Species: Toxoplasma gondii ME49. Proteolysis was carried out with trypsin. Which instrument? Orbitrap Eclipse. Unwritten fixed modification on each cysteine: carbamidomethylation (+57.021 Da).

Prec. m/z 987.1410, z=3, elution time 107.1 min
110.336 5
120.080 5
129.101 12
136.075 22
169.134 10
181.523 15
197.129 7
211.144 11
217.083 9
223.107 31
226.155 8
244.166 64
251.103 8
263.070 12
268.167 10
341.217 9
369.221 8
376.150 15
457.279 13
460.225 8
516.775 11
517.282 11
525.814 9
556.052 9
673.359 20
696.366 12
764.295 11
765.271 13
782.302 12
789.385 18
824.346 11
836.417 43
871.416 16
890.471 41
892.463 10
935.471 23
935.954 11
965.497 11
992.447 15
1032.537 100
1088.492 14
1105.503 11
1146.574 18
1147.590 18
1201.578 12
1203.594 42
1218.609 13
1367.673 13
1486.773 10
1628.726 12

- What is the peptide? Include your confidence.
  SYDTSNNPLLILDM(ox)YGNPVYSEGGVPK
ID confidence: secure

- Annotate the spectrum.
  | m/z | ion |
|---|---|
| 244.166 | y2 |
| 457.279 | y5 |
| 673.359 | y7 |
| 836.417 | y8 |
| 935.471 | y9 |
| 1032.537 | y10 |
| 516.775 | y10(2+) |
| 1146.574 | y11 |
| 1203.594 | y12 |
| 1628.726 | y15 |
| 871.416 | y16(2+) |
| 251.103 | b2 |
| 782.302 | b7 |
| 992.447 | b9 |
| 1105.503 | b10 |
| 1218.609 | b11 |
| 129.101 | y1-H2O |
| 226.155 | y2-H2O |
| 764.295 | b7-H2O |
| 765.271 | b7-NH3 |
| 1088.492 | b10-NH3 |
| 1201.578 | b11-NH3 |
| 223.107 | a2 |
| 169.134 | internal PV-CO |
| 197.129 | internal PV |
| 211.144 | internal PL |
| 217.083 | internal DT |
| 263.070 | internal DM(ox) |
| 136.075 | immonium Y |
| 517.282 | y10(2+) isotope |

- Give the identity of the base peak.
  The peak at m/z 1032.537 is the ion y10, which here means the last 10 residues (PVYSEGGVPK), charge 1+.

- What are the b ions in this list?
  b2, b7, b9, b10 and b11.

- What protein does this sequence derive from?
  Rhoptry neck protein RON8 (RON8, S8F1T4), residues 406 to 432.